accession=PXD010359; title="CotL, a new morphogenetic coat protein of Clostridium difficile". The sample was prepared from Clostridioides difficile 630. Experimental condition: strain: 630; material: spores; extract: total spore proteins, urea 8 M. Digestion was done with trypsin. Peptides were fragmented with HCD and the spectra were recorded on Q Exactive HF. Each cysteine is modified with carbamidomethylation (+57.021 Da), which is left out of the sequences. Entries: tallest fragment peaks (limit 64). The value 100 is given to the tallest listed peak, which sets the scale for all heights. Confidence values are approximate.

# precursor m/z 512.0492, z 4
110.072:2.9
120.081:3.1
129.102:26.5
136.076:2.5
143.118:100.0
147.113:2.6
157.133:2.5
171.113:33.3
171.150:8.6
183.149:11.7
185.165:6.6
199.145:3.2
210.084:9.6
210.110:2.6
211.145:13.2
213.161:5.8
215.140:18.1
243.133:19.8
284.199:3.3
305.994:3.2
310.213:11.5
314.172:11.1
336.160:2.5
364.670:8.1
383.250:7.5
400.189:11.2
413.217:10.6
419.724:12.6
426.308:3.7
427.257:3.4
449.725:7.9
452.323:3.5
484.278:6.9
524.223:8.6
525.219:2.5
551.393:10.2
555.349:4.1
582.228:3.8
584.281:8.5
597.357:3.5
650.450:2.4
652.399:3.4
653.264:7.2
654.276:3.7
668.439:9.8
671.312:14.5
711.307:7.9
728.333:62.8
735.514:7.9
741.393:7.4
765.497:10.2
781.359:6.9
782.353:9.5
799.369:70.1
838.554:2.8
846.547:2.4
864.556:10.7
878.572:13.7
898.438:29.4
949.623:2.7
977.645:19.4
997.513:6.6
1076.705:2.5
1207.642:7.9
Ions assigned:
imm H: 110.072
y1-H2O: 129.102
a2: 143.118
y1: 147.113
b2: 171.113
internal VV-CO: 171.150
internal LP-CO: 183.149
internal VI-CO: 185.165
internal VV: 199.145
internal LP: 211.145
internal VI: 213.161
internal IE-CO: 215.140
internal IE: 243.133
b3: 284.199
internal PLV: 310.213
internal IEA: 314.172
y6++: 336.160
y7++: 364.670
y8++: 400.189
y3: 413.217
internal AIKL: 426.308
internal IEAI: 427.257
y9++: 449.725
internal IKLP: 452.323
b5: 484.278
y5: 584.281
b6: 597.357
y6-NH3: 654.276
y6: 671.312
y7-NH3: 711.307
y7: 728.333
y8-H2O: 781.359
y8-NH3: 782.353
y8: 799.369
y9: 898.438
y10: 997.513
y12: 1207.642
Match: AVIEAIKLPLVVAGSGNHEK, 0.99
Chemical formula: C92H157N25O27
Calculated monoisotopic mass: 2044.1681 Da
Mass error: -0.2 ppm
Protein's organism: Clostridioides difficile
Precursor neutral mass: 2044.168 Da